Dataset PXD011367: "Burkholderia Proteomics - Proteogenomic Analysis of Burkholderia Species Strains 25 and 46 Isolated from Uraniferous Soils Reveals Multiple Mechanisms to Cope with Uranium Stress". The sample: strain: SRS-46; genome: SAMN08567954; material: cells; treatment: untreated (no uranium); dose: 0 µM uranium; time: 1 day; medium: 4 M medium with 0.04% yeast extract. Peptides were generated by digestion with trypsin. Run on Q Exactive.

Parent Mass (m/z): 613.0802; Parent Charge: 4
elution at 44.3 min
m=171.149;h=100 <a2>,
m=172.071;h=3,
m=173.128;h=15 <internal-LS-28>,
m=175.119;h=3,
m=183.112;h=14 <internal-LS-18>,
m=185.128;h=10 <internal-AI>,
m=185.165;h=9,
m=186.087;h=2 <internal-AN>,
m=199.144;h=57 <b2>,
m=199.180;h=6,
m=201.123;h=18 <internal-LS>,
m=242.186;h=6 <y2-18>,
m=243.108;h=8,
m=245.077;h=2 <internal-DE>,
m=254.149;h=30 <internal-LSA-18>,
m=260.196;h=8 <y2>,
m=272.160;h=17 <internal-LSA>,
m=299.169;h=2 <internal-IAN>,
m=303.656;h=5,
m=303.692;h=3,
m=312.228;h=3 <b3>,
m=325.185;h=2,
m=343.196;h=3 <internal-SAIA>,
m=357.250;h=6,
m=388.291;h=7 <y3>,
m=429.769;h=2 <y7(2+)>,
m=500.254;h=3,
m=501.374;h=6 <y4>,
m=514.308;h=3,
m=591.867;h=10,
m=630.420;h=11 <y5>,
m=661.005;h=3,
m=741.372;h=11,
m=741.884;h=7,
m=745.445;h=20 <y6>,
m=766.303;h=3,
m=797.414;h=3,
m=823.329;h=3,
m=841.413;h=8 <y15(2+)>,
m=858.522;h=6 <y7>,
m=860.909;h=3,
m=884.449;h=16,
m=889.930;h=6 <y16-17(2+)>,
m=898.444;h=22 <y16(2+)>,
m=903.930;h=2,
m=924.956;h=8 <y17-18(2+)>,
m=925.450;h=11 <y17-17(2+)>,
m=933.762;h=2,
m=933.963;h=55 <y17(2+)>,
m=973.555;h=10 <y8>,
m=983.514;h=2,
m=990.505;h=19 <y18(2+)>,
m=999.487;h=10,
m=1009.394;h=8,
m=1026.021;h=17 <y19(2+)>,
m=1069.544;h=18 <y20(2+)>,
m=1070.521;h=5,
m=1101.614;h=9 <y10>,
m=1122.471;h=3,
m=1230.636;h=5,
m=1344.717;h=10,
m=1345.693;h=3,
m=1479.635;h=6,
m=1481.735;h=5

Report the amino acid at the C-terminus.
K, that is, lysine.

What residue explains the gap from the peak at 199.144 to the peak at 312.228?
Taking the difference yields 113.084, in agreement with leucine or isoleucine (L/I), residue mass 113.084.

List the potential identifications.
VVLSAIANAEHNEGADIDELKIK
ID confidence: confident

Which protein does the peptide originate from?
Large ribosomal subunit protein uL22 (rplV, A0A081V0Y1, Burkholderia cepacia), residues 50 to 72.

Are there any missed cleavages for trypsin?
The missed-cleavage count is 1, with no cut after K21.

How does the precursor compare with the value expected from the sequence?
Compared with the calculated m/z (613.0788), the error amounts to +2.3 ppm.

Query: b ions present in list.
b2 and b3.